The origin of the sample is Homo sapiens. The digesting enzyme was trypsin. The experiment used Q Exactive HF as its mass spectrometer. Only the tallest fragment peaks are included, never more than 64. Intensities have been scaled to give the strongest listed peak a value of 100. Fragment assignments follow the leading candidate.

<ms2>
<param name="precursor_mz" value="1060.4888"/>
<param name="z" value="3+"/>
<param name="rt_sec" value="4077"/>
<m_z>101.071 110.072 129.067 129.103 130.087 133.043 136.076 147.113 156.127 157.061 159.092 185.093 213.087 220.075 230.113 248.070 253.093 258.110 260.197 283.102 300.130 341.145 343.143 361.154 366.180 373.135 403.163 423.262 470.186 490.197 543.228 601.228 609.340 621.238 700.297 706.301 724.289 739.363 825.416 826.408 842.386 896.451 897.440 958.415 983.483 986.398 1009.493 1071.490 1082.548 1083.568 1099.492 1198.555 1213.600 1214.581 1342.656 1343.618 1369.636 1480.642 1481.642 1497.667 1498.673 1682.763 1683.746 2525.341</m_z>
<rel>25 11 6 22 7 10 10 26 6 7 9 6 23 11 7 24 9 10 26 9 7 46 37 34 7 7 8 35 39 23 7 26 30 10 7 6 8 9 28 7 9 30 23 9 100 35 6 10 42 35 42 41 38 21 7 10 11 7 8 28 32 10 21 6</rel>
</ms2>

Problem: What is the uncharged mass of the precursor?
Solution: Computed: 3178.445 Da. Method: (m/z − 1.00728) × 3.

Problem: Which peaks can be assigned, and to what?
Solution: 147.11 y1, 260.20 y2, 423.26 y3, 609.34 y4, 825.42 y6, 896.45 y7, 983.48 y8, 1082.55 y9, 1213.60 y10, 1682.76 y14, 248.07 b2, 361.15 b3, 490.20 b4, 621.24 b5, 986.40 b8, 1099.49 b9, 1198.56 b10, 1369.64 b12, 1497.67 b13, 129.10 y1-H2O, 130.09 y1-NH3, 343.14 b3-H2O, 1480.64 b13-NH3, 133.04 a1, 220.08 a2, 958.42 a8, 1071.49 a9, 185.09 int PD-CO, 213.09 int PD, 230.11 int QE-CO, 253.09 int DH, 258.11 int QE, 300.13 int GNQ, 341.15 int QPD, 366.18 int IDH, 373.14 int DQE, 403.16 int SEW, 470.19 int PDQE, 601.23 int PDQEM, 700.30 int PDQEMV, 101.07 Q immonium, 110.07 H immonium, 136.08 Y immonium, 159.09 W immonium, 1481.64 b13-NH3 iso1, 1498.67 b13 iso1

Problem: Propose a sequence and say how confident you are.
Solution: C[Carbamidomethyl]SLEMIDHIVGNQPDQEMVSASEWYLK [near certain, 99%]

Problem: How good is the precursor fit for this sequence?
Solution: We calculate m/z 1060.4876, so the error is +1.1 ppm.

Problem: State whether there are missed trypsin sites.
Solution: Zero missed sites.